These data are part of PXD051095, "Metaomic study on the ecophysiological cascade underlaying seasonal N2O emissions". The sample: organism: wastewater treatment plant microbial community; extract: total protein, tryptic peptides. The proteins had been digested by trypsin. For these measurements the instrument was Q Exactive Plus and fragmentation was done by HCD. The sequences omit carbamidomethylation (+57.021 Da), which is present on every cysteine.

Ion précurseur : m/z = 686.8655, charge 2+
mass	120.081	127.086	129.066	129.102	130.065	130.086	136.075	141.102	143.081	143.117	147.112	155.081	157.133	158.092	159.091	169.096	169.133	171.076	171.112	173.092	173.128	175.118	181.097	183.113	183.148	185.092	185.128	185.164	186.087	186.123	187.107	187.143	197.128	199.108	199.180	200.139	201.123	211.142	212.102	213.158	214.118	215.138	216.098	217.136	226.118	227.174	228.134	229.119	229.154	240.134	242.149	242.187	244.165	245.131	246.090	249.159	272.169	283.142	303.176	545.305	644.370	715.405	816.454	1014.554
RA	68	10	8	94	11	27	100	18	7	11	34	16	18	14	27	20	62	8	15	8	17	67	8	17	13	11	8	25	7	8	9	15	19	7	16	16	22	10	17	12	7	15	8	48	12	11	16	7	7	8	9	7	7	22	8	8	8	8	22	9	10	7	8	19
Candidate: IMNPTTAVLEQR
Estimated confidence: 99%
Modifications: none
Precursor mass error: -1.2 ppm
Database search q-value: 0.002
Observed mass: 1371.716 Da
Stretches of unproven order: I1-M2, P4-T5, L9-E10
Peak identities: 175.118 (y1), 303.176 (y2), 545.305 (y4), 644.370 (y5), 715.405 (y6), 816.454 (y7), 1014.554 (y9), 245.131 (b2), 158.092 (y1-NH3), 217.136 (a2)